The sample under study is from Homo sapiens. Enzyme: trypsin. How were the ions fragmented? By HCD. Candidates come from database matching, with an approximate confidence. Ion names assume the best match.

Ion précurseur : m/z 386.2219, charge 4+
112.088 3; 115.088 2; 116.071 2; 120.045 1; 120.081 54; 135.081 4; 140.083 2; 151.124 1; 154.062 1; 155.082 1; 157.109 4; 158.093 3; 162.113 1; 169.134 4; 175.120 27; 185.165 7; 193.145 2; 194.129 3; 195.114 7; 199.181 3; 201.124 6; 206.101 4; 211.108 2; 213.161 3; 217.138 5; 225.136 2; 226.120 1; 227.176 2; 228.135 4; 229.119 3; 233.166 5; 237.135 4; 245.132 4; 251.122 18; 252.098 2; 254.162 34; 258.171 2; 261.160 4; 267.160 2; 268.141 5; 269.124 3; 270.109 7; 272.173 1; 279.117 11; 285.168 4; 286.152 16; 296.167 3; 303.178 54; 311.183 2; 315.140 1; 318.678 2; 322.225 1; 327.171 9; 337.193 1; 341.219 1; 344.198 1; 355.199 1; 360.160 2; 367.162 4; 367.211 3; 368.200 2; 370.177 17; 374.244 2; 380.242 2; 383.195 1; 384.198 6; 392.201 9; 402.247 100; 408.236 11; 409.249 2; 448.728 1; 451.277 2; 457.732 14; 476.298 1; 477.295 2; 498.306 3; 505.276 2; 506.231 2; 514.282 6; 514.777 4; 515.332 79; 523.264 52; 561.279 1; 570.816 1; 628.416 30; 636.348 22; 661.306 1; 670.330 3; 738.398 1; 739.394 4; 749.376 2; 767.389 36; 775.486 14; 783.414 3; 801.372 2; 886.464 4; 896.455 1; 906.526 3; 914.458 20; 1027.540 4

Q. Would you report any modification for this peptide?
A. No.

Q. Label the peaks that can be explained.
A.
y1	175.120
y2	303.178
y3	402.247
y4	515.332
y4^2	258.171
y5	628.416
y6	775.486
y7	906.526
b2	254.162
b4	408.236
b5	523.264
b6	636.348
b6^2	318.678
b7	767.389
b7^2	384.198
b8	914.458
b8^2	457.732
b9	1027.540
b10^2	570.816
y1-H2O	157.109
y1-NH3	158.093
y2-H2O	285.168
y2-NH3	286.152
y4-NH3	498.306
b2-NH3	237.135
b7-H2O	749.376
b8-H2O	896.455
b8-H2O^2	448.728
a4	380.242
a7	739.394
a8	886.464
PG internal	155.082
LV-CO internal	185.165
PP internal	195.114
LL-CO internal	199.181
DI-CO internal	201.124
LV internal	213.161
IM-CO internal	217.138
LL internal	227.176
VQ internal	228.135
DI internal	229.119
FL-CO internal	233.166
IM internal	245.132
MF-CO internal	251.122
FL internal	261.160
PGD internal	270.109
MF internal	279.117
LVQ internal	341.219
DIM internal	360.160
PPGD internal	367.162
FLL internal	374.244
PGDI internal	383.195
IMF internal	392.201
PGDIMF internal	661.306
Imm-R-NH3	112.088
Imm-F	120.081

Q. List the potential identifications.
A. RPPGDIMFLLVQR
P(correct): 99%

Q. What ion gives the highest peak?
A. The identity of the m/z 402.247 peak is y3: the last 3 residues (VQR), charge 1+.

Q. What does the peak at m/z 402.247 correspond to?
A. The signal at m/z 402.247 is annotated y3: the last 3 residues (VQR), charge 1+.

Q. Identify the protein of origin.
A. Ubiquitin carboxyl-terminal hydrolase 39 (USP39, Q53GS9), residues 264 to 276.

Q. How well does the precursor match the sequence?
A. From the calculated m/z, 386.2210, an error of +2.4 ppm follows.